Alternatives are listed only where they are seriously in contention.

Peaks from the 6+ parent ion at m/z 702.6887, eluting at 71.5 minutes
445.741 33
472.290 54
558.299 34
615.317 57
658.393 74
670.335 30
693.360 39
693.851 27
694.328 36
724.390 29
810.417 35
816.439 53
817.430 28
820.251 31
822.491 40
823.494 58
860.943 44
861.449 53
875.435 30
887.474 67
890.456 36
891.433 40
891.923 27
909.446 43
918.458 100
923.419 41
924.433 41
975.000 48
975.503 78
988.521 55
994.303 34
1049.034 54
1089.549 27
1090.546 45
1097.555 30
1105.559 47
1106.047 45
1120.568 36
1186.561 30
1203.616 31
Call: HKPELSPTPQNVQTDDTLNFLDTC(+71.04)DLHTEHIKPSLR - 0.90
Modified residues: propionamide on C24
Chemical formula: C182H288N52O61S
Monoisotopic mass: 4210.0753 Da
Precursor error: +3.1 ppm
Share of listed intensity explained: 38%
Backbone bonds with an ion: 9 of 35
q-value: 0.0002
Taxon: Homo sapiens
Precursor neutral mass: 4210.089 Da
Ions assigned: [(445.741, "b8 2+"), (472.290, "y4"), (558.299, "b10 2+"), (615.317, "b11 2+"), (810.417, "y13 2+"), (860.943, "y14 2+"), (861.449, "y14 2+ isotope"), (909.446, "y15-H2O 2+"), (918.458, "y15 2+"), (975.000, "y16 2+"), (975.503, "y16 2+ isotope"), (1105.559, "y18 2+"), (1203.616, "y20-H2O 2+")]

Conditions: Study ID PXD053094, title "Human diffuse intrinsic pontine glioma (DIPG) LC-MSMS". Derived from Homo sapiens. Sample details: material: anti-Flag immunoprecipitate from whole-cell lysate; extract: Flag affinity pull-down, SDS-PAGE gel bands. Digestion enzyme: trypsin. MS instrument: Q Exactive HF | fragmentation: HCD.